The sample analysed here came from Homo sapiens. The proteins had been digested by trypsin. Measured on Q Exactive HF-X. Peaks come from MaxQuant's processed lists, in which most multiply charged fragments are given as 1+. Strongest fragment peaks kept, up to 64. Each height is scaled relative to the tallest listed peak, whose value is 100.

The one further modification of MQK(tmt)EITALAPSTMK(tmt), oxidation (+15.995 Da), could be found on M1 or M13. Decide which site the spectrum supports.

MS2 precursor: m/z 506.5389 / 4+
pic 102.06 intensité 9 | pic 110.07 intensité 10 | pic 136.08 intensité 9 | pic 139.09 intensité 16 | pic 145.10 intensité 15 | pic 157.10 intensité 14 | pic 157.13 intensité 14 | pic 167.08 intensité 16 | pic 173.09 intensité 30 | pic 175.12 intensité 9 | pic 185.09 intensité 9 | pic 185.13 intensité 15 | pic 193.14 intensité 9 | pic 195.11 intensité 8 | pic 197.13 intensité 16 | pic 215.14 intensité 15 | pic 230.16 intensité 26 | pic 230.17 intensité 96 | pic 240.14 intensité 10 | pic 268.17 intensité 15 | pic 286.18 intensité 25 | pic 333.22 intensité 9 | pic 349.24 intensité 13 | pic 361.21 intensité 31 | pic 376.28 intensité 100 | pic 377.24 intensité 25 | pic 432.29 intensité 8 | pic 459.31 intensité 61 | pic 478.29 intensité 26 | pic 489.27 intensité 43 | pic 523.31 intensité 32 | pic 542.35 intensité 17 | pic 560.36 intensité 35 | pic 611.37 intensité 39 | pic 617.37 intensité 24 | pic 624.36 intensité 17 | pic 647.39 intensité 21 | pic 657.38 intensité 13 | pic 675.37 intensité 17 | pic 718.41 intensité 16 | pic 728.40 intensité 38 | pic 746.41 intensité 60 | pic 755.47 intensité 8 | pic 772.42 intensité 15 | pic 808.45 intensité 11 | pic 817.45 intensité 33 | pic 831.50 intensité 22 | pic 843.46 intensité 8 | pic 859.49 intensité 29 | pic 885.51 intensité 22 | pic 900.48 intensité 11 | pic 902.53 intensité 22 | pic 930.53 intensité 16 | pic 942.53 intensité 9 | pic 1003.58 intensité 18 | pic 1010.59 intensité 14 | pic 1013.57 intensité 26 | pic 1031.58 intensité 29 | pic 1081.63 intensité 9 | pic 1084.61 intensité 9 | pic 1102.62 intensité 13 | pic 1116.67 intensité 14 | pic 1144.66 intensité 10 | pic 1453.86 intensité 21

Checked against y2 at 523.31, b4 at 746.41 and b7 at 1031.58: M13 fits, no fit for M1. The modification lies on M13, hence MQK(tmt)EITALAPSTM(ox)K(tmt).

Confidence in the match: 0.99
Peak identities:
y1	376.28
y2	523.31
y3	624.36
y5	808.45
b3	617.37
b4	746.41
b5	859.49
b7	1031.58
b8	1144.66
y2-CH4SO	459.31
y3-CH4SO	560.36
y4-CH4SO	647.39
b4-H2O	728.40
b6-H2O	942.53
b7-H2O	1013.57
a4	718.41
a5	831.50
a7	1003.58
a8	1116.67
internal ITA-H2O	268.17
internal ITA	286.18
imm(E)	102.06
tag ion	230.17